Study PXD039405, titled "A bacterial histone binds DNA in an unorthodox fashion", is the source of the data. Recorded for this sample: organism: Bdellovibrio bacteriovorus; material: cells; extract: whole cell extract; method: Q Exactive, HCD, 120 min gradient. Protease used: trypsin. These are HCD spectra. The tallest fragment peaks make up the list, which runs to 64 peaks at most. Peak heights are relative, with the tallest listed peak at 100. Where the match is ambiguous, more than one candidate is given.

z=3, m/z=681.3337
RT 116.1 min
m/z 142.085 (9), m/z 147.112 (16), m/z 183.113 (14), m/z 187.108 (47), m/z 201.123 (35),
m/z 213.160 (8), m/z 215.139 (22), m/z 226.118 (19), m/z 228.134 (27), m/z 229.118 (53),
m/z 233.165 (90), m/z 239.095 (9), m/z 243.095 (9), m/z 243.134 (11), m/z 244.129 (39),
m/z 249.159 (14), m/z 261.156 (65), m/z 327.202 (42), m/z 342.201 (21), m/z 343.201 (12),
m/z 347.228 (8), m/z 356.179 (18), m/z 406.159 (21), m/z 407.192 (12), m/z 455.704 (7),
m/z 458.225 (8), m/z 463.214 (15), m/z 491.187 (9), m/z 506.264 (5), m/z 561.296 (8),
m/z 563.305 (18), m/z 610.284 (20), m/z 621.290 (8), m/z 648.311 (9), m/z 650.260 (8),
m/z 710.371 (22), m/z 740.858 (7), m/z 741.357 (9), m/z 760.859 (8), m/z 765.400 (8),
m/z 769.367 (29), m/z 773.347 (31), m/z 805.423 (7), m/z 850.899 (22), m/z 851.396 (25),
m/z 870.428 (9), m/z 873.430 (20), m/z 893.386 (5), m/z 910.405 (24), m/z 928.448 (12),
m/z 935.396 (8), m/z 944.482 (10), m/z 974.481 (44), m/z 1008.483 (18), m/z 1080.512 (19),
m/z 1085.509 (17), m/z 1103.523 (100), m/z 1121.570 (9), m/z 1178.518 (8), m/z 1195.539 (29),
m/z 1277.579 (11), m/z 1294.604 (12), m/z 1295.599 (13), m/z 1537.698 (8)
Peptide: LDLYGK[+58.0055]VDGLHYFSDNK
Confidence: favoured, 75%
Matched peaks: 147.11 (y1+), 201.12 (a2+), 229.12 (b2+), 244.13 (y2-NH3+), 261.16 (y2+), 342.20 (b3+), 407.19 (YGK[+58.0055] internal), 455.70 (y7++), 458.23 (GK[+58.0055]VD internal), 463.21 (y4+), 506.26 (YGK[+58.0055]V internal), 610.28 (y5+), 740.86 (y12++), 741.36 (y12++ iso1), 760.86 (y13-NH3++), 769.37 (y13++), 773.35 (y6+), 850.90 (y14++), 851.40 (y14++ iso1), 893.39 (y7-NH3+), 910.41 (y7+), 944.48 (b8-H2O+), 1080.51 (y9+), 1178.52 (y10-NH3+), 1195.54 (y10+), 1277.58 (y11-NH3+), 1294.60 (y11+), 1295.60 (y11+ iso1)